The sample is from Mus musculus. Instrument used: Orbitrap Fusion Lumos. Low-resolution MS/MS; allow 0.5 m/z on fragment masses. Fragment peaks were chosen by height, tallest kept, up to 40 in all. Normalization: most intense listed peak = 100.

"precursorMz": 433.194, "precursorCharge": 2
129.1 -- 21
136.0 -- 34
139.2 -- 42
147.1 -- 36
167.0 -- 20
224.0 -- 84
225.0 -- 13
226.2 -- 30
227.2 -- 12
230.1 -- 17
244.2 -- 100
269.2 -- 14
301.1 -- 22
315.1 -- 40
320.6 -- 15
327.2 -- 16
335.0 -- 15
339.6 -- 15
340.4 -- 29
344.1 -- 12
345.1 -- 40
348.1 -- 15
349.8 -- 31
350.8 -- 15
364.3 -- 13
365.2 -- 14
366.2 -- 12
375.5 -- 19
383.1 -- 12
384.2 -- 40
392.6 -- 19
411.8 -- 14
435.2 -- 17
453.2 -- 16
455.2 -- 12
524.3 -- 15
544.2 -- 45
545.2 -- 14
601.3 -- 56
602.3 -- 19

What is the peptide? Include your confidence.
S(+79.97)PGTQAPK (99%)

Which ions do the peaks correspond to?
147.1 -> y1, 244.2 -> y2, 315.1 -> y3, 544.2 -> y5, 601.3 -> y6, 301.1 -> y6(2+), 349.8 -> y7(2+), 129.1 -> y1-H2O, 226.2 -> y2-H2O, 167.0 -> b2-H3PO4, 224.0 -> b3-H3PO4, 453.2 -> b5-H3PO4, 384.2 -> prec-H3PO4(2+), 545.2 -> y5 13C, 602.3 -> y6 13C

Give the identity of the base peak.
Peak m/z 244.2 -> y2: the last 2 residues (PK), charge 1+.

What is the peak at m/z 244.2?
m/z 244.2 is identified as y2, representing the last 2 residues (PK), charge 1+.

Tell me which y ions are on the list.
y1, y2, y3, y5, y6 and y7.